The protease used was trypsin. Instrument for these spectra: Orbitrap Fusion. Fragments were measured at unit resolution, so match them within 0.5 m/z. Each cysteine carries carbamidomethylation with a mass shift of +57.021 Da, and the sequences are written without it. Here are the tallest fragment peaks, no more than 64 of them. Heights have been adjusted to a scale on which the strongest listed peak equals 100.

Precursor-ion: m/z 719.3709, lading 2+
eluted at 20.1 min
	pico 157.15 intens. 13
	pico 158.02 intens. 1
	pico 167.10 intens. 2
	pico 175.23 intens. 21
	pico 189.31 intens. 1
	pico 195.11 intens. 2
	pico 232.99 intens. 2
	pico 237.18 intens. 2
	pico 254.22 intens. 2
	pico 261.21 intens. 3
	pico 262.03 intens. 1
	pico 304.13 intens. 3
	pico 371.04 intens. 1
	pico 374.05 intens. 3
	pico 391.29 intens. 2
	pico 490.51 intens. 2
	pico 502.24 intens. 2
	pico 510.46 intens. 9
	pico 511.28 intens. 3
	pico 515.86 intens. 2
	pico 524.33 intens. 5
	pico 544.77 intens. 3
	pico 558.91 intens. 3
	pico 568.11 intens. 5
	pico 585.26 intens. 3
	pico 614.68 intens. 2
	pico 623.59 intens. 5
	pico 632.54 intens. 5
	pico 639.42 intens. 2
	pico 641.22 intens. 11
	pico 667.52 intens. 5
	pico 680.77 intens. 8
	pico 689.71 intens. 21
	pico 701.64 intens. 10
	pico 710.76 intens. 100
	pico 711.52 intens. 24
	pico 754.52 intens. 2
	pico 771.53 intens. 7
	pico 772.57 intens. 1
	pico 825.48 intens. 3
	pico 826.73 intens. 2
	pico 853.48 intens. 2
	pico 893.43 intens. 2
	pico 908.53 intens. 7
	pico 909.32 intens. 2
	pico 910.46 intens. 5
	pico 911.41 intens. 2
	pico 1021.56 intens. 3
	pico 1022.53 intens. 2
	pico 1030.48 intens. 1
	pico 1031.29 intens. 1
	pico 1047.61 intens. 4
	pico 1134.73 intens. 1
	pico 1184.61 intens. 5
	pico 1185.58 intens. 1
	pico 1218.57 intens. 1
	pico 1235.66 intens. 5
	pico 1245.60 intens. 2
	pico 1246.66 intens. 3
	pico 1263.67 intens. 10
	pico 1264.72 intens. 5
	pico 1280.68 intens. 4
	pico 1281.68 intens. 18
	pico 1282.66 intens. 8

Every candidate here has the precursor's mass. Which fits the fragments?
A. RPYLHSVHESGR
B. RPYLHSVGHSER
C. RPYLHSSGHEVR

B

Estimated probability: 0.99
Fragment assignments:
mz,ion
710.76,p-H2O++
175.23,y1+
1281.68,y11+
157.15,y1-H2O+
641.22,y11++
1263.67,b11+
1282.66,y11+ isotope
908.53,y8+
771.53,y7+
910.46,b8+
524.33,b9++
667.52,b5+
1235.66,a11+
1184.61,y10+
1047.61,b9+
1021.56,y9+
304.13,y2+
1246.66,b11-NH3+
825.48,a7+
585.26,y5+
853.48,b7+
237.18,b2-NH3+
893.43,b8-NH3+
391.29,y3+
754.52,b6+
1022.53,y9+ isotope
254.22,b2+
911.41,b8+ isotope
772.57,y7+ isotope
1185.58,y10+ isotope